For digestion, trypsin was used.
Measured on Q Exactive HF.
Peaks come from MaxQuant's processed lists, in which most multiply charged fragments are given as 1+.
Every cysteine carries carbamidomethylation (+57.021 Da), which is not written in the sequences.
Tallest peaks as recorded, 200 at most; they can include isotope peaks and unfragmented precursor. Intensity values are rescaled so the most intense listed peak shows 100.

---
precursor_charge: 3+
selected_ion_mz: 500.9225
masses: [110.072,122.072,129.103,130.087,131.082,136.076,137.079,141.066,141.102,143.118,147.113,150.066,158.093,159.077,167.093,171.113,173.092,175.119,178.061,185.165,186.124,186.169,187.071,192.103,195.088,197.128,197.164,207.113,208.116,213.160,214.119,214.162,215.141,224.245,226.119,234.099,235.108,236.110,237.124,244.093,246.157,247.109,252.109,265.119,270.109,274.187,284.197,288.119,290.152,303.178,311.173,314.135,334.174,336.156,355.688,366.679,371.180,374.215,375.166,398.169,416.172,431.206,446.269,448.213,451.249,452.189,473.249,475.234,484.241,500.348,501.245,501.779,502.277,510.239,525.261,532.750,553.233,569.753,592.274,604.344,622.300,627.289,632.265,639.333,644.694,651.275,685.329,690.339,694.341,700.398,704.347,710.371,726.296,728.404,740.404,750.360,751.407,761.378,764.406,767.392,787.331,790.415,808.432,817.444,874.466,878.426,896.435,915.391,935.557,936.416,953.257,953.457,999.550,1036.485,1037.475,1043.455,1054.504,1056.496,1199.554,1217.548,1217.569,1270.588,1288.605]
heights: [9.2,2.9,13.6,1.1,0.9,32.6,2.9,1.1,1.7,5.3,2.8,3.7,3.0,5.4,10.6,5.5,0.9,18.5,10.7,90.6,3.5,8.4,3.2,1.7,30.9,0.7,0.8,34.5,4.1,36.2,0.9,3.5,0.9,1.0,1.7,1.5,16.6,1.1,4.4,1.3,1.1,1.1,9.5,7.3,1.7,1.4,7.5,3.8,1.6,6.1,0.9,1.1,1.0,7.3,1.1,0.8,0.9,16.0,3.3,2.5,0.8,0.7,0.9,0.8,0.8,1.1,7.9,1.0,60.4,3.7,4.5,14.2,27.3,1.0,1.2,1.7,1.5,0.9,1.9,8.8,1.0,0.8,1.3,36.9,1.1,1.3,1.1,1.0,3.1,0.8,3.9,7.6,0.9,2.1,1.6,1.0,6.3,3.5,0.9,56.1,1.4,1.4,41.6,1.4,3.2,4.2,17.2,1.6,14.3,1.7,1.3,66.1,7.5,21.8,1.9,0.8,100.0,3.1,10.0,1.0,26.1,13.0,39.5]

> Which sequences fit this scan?
IVAYTGEGAHQAQR (0.99)

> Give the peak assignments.
1054.504 → y10
185.165 → a2
953.457 → y9
767.392 → y7
1288.605 → y12
639.333 → y5
213.160 → b2
207.113 → internal AY-CO
136.076 → imm. Y
1217.569 → y11
1036.485 → y10-H2O
175.119 → y1
896.435 → y8
235.108 → internal AY
374.215 → y3
1270.588 → y12-H2O
1199.554 → y11-H2O
110.072 → imm. H
186.169 → a2 13C
710.371 → y6
284.197 → b3
336.156 → internal AYT
265.119 → internal YT
303.178 → y2
171.113 → internal VA
159.077 → internal TG
143.118 → internal VA-CO
237.124 → internal YT-CO
878.426 → y8-H2O
208.116 → internal AY-CO 13C
288.119 → internal TGE
214.162 → b2 13C
187.071 → internal GE
694.341 → y13++
158.093 → y1-NH3
137.079 → imm. Y 13C
1037.475 → y10-NH3
270.109 → internal TGE-H2O
244.093 → internal GEG
355.688 → y6++
236.110 → internal AY 13C
247.109 → internal YT-H2O
685.329 → y13-H2O++
141.066 → internal TG-H2O
622.300 → y5-NH3
334.174 → internal VAY
750.360 → y7-NH3
131.082 → internal TG-CO

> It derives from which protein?
Alanine--tRNA ligase (ALA1, A0A8S8ZG11), residues 890 to 903.

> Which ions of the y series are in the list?
y1, y2, y3, y5, y6, y7, y8, y9, y10, y11, y12 and y13.

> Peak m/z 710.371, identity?
It is y6 at m/z 710.371: the last 6 residues (AHQAQR), charge 1+.